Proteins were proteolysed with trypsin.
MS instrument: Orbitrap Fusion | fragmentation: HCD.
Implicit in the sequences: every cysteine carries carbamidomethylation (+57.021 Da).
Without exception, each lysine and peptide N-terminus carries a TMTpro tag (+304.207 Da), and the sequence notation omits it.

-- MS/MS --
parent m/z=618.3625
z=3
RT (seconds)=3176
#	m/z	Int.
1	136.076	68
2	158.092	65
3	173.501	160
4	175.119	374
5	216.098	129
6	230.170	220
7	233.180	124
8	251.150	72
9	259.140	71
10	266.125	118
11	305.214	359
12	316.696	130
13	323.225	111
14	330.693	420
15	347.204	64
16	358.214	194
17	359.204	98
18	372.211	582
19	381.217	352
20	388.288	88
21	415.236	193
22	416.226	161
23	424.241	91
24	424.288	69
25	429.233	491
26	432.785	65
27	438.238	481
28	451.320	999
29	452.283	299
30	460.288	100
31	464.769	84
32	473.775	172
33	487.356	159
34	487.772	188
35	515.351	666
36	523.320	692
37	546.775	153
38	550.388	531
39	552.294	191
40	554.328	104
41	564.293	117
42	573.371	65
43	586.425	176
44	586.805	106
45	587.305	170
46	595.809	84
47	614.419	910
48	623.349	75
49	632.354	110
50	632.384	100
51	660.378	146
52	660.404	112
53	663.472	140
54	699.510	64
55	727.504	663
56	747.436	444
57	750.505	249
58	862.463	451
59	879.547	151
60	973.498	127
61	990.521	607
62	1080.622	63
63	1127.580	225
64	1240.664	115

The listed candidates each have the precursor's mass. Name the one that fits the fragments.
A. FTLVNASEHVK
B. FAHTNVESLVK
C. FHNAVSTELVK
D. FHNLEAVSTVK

FAHTNVESLVK, candidate B.

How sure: very strong, 99%
Peak labels: 216.098 -> internal TN; 305.214 -> whole tag; 330.693 -> b3++; 372.211 -> b4-H2O++; 381.217 -> b4++; 424.288 -> a1; 429.233 -> b5-H2O++; 438.238 -> b5++; 451.320 -> y1; 452.283 -> b1; 487.772 -> b6++; 523.320 -> b2; 550.388 -> y2; 552.294 -> b7++; 586.805 -> b8-H2O++; 595.809 -> b8++; 632.384 -> a3; 660.378 -> b3; 663.472 -> y3; 750.505 -> y4; 879.547 -> y5